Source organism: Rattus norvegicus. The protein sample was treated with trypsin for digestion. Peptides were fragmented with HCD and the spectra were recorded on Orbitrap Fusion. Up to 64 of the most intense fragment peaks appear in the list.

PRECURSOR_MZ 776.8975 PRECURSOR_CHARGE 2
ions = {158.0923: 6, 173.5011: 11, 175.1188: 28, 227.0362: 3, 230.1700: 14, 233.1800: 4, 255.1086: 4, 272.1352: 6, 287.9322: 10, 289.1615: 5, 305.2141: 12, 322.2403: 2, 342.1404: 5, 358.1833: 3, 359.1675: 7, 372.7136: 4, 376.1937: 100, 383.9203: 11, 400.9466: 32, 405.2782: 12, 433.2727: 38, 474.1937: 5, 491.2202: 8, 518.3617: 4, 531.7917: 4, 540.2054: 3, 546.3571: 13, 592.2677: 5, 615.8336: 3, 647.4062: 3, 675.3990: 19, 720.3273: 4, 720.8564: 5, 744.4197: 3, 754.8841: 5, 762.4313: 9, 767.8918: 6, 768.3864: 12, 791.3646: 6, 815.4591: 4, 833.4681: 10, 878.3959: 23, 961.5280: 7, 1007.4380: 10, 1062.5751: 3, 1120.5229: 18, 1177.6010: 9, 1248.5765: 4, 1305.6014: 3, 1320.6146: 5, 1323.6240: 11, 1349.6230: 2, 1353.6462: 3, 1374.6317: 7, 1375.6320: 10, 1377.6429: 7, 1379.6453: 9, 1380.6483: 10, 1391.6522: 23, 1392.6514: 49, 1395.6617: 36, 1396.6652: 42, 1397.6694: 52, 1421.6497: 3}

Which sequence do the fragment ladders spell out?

Taking the precursor at m/z 776.8975 with its charge of 2+, we get a neutral mass of 1551.780 Da.

From a start of water plus a proton (19.018), the y ions read from the C-terminal end:
y1 175.1188: +156.1010 = R
y2 289.1615: +114.0427 = N
y3 376.1937: +87.0322 = S
y4 491.2202: +115.0265 = D
y5 592.2677: +101.0475 = T
y6 720.3273: +128.0596 = Q
y7 791.3646: +71.0373 = A
y8 878.3959: +87.0313 = S
y9 1007.4380: +129.0421 = E
y10 1120.5229: +113.0849 = L/I
From the last y ion to the whole peptide (MH+): 432.26 = Q with the terminal +304.21

The b series goes from the N-terminus, and its starting value is a proton (1.007):
b1 433.2727: +432.2654 = Q with the terminal +304.21
b2 546.3571: +113.0844 = L/I
b3 675.3990: +129.0419 = E
b4 762.4313: +87.0323 = S
b5 833.4681: +71.0368 = A
b6 961.5280: +128.0599 = Q
b7 1062.5751: +101.0471 = T
b8 1177.6010: +115.0259 = D
From the final b ion to the whole peptide (MH+ minus water): 357.18 = an open gap

Match = [TMTpro]-QLESAQTDSNR, mass (calc.) = 1551.781 Da. The mass differences alone cannot distinguish L from I.

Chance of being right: 99%
Ion assignments: 158.09 (y(1)-NH3) | 175.12 (y(1)) | 272.14 (y(2)-NH3) | 289.16 (y(2)) | 305.21 (whole tag) | 358.18 (y(3)-H2O) | 359.17 (y(3)-NH3) | 376.19 (y(3)) | 405.28 (a(1)) | 433.27 (b(1)) | 474.19 (y(4)-NH3) | 491.22 (y(4)) | 518.36 (a(2)) | 546.36 (b(2)) | 592.27 (y(5)) | 647.41 (a(3)) | 675.40 (b(3)) | 720.33 (y(6)) | 744.42 (b(4)-H2O) | 762.43 (b(4)) | 767.89 (prec-H2O++) | 768.39 (prec-NH3++) | 791.36 (y(7)) | 815.46 (b(5)-H2O) | 833.47 (b(5)) | 878.40 (y(8)) | 961.53 (b(6)) | 1007.44 (y(9)) | 1062.58 (b(7)) | 1120.52 (y(10)) | 1177.60 (b(8))